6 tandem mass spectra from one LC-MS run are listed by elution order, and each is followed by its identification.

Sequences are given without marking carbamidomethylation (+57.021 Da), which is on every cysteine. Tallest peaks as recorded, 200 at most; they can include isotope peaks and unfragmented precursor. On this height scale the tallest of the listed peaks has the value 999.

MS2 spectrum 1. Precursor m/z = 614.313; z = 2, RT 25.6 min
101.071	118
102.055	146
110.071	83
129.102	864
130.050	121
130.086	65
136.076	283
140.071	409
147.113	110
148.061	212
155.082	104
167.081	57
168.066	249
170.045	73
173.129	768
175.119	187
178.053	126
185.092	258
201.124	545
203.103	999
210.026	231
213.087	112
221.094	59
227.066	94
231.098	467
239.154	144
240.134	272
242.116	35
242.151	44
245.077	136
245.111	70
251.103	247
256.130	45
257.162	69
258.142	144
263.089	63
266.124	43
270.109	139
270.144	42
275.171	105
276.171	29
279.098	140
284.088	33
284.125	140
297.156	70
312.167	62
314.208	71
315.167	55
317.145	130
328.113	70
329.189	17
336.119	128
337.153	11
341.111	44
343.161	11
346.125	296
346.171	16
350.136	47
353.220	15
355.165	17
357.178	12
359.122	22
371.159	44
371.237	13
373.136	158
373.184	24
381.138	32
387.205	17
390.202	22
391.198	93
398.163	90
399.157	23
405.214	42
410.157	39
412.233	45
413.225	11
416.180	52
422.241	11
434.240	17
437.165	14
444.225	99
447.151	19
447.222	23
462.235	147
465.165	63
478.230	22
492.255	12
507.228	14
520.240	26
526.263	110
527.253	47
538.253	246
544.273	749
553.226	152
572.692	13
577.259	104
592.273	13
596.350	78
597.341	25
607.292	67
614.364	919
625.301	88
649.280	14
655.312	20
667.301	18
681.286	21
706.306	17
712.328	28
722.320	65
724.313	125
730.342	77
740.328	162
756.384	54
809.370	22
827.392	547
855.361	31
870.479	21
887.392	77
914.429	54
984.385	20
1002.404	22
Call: SILSPGEPGDQK (confidence 0.99)
Modified residues: none
Theoretical neutral mass: 1226.6143 Da
Source protein: Phostensin (Ppp1r18, Q8BQ30)
Location: 221-232
Explained peaks: [(129.102, "y1-H2O"), (173.129, "a2"), (544.273, "y5"), (827.392, "y8"), (201.124, "b2"), (553.226, "int PGEPGD"), (102.055, "immonium E"), (258.142, "y2-NH3"), (284.125, "int PGE"), (270.109, "int PGD"), (101.071, "immonium Q"), (526.263, "y5-H2O"), (147.113, "y1"), (275.171, "y2"), (730.342, "y7"), (314.208, "b3"), (257.162, "y2-H2O"), (130.086, "y1-NH3"), (914.429, "y9"), (527.253, "y5-NH3"), (371.159, "int SPGE"), (242.116, "int SPG"), (276.171, "y2 isotope"), (712.328, "y7-H2O"), (447.222, "y4"), (390.202, "y3"), (809.370, "y8-H2O"), (655.312, "y6-H2O")]

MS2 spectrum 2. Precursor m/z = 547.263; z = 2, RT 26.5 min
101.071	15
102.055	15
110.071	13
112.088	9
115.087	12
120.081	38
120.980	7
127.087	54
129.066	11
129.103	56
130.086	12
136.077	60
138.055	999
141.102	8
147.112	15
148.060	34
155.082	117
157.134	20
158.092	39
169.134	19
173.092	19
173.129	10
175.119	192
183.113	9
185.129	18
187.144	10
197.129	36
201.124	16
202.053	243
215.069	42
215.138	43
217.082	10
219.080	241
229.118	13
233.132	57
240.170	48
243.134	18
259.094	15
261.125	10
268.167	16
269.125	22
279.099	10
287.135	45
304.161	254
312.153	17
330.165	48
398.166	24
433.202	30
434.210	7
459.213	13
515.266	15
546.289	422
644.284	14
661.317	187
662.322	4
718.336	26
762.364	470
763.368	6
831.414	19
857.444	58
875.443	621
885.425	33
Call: AM[Oxidation]ITDLEER (confidence 0.99)
Modified residues: oxidation on M2
Theoretical neutral mass: 1092.5121 Da
Source protein: Myosin-9 (Myh9, Q8VDD5)
Location: 1027-1035
Explained peaks: [(875.443, "y7"), (762.364, "y6"), (304.161, "y2"), (219.080, "b2"), (175.119, "y1"), (661.317, "b6"), (155.082, "b2-CH4SO"), (857.444, "y7-H2O"), (233.132, "int M[Oxidation]I-CO"), (330.165, "int ITD"), (287.135, "y2-NH3"), (215.138, "int IT"), (158.092, "y1-NH3"), (197.129, "int IT-H2O"), (433.202, "y3"), (243.134, "int LE"), (312.153, "int ITD-H2O"), (268.167, "b3-CH4SO"), (201.124, "int DL-CO"), (515.266, "precursor-CH4SO++"), (102.055, "immonium E"), (259.094, "int EE"), (644.284, "y5-NH3"), (229.118, "int DL"), (217.082, "int TD"), (187.144, "int IT-CO"), (261.125, "int M[Oxidation]I"), (112.088, "immonium R-NH3"), (434.210, "y3 isotope"), (763.368, "y6 isotope"), (662.322, "b6 isotope")]

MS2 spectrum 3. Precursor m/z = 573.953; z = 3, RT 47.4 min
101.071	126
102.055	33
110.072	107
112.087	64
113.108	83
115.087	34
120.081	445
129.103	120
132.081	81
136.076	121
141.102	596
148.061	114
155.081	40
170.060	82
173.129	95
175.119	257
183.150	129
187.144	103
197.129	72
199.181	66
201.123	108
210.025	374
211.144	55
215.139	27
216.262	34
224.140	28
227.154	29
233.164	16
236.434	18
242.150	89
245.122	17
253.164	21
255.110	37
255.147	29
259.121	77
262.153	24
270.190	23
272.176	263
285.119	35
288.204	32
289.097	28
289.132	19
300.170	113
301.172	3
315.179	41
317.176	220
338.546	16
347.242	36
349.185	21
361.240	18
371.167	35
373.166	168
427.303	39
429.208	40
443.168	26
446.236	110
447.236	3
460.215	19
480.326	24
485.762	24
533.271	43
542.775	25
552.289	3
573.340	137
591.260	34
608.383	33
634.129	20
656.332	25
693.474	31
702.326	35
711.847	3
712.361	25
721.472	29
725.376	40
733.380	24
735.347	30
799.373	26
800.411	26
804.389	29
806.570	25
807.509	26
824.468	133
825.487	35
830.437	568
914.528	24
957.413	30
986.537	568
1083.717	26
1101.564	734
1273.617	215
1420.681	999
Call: LWFGDDRPSLSPSSR (confidence 0.99)
Modified residues: none
Theoretical neutral mass: 1718.8376 Da
Source protein: Leucine-rich PPR motif-containing protein, mitochondrial (Lrpprc, Q6PB66)
Location: 1013-1027
Explained peaks: [(1420.681, "y13"), (1101.564, "y10"), (830.437, "y8"), (986.537, "y9"), (120.081, "immonium F"), (272.176, "a2"), (175.119, "y1"), (1273.617, "y12"), (300.170, "b2"), (446.236, "y4"), (201.123, "int SL"), (173.129, "int SL-CO"), (112.087, "immonium R-NH3"), (533.271, "y5"), (429.208, "y4-NH3"), (702.326, "y13-NH3++"), (542.775, "y10-NH3++"), (733.380, "y7"), (262.153, "y2"), (349.185, "y3"), (245.122, "y2-NH3"), (301.172, "b2 isotope"), (447.236, "y4 isotope")]

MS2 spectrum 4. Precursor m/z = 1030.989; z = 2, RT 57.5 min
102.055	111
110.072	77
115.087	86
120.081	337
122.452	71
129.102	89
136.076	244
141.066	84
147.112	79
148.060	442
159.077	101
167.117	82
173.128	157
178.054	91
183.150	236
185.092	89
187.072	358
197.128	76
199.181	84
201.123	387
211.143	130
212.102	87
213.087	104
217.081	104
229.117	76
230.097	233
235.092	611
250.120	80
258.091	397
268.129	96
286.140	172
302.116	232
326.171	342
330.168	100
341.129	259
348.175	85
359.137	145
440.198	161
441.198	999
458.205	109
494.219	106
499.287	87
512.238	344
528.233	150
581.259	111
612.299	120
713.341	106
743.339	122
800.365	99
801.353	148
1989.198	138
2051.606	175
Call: GEVPCTVTTASPLDDAVLSE (confidence 0.90)
Modified residues: only the fixed ones
Theoretical neutral mass: 2059.9620 Da
Source protein: ATP synthase peripheral stalk subunit OSCP, mitochondrial (Atp5po, Q9DB20)
Location: 137-156
Explained peaks: [(441.198, "int PLDD"), (235.092, "y2"), (148.060, "y1"), (187.072, "b2"), (512.238, "int PLDDA"), (326.171, "int EVP"), (341.129, "int PCT-H2O"), (286.140, "b3"), (359.137, "int PCT"), (743.339, "b7"), (102.055, "immonium E"), (458.205, "int VPCT"), (217.081, "y2-H2O"), (159.077, "a2"), (330.168, "y3-H2O"), (268.129, "b3-H2O"), (348.175, "y3")]

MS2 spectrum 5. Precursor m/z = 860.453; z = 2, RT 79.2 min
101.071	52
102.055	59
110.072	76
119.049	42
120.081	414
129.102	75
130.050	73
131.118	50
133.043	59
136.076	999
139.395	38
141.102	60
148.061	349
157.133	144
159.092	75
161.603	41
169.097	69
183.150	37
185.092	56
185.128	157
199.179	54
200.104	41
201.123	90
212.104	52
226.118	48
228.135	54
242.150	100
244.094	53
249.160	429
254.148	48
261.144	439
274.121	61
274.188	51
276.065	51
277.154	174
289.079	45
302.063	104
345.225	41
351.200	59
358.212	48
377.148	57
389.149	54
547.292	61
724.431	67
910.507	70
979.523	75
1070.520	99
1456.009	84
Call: AILQAGGLADCLLYLE (confidence 0.90)
Modified residues: only the fixed ones
Theoretical neutral mass: 1718.8913 Da
Source protein: E3 ubiquitin-protein ligase TRIP12 (Trip12, G5E870)
Location: 562-577
Explained peaks: [(136.076, "immonium Y"), (261.144, "y2"), (249.160, "int LY-CO"), (148.061, "y1"), (277.154, "int LY"), (185.128, "b2"), (157.133, "a2"), (242.150, "int LQ"), (1070.520, "b11"), (130.050, "y1-H2O"), (910.507, "b10"), (724.431, "b8"), (274.121, "int CL"), (102.055, "immonium E"), (133.043, "immonium C(cam)"), (228.135, "int GGL"), (389.149, "int DCL"), (101.071, "immonium Q"), (276.065, "int DC"), (200.104, "int QA")]

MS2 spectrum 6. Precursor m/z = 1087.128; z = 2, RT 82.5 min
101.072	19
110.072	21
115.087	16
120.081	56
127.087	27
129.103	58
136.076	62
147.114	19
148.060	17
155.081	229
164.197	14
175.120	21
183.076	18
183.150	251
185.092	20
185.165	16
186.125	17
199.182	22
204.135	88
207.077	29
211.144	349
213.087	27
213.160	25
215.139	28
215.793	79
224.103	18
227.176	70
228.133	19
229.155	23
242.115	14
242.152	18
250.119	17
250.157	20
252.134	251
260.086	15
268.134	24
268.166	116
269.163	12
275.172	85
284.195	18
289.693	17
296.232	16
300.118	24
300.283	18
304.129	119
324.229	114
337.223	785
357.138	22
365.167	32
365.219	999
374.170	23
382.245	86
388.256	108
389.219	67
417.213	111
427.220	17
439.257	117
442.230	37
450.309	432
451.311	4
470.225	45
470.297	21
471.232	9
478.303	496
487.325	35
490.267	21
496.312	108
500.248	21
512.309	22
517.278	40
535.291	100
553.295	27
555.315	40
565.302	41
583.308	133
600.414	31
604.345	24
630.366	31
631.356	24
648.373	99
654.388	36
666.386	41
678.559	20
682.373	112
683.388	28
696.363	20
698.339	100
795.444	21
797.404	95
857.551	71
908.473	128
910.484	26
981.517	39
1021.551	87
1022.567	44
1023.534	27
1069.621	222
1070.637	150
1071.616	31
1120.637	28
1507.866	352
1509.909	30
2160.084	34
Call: TSPGPLIPLLDPDSGLLVLAGK (confidence 0.90)
Modified residues: none
Theoretical neutral mass: 2172.2406 Da
Source protein: Coronin-7 (Coro7, Q9D2V7)
Location: 259-280
Explained peaks: [(1507.866, "y15"), (1069.621, "y11"), (388.256, "y4"), (535.291, "b6-H2O"), (648.373, "b7-H2O"), (204.135, "y2"), (275.172, "y3"), (857.551, "y9"), (129.103, "y1-H2O"), (666.386, "b7"), (487.325, "y5"), (600.414, "y6"), (553.295, "b6"), (268.134, "b3-H2O"), (470.297, "y5-NH3"), (147.114, "y1"), (186.125, "y2-H2O")]

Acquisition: The material is from Mus musculus. The digesting enzyme was trypsin. The data come from Q Exactive HF.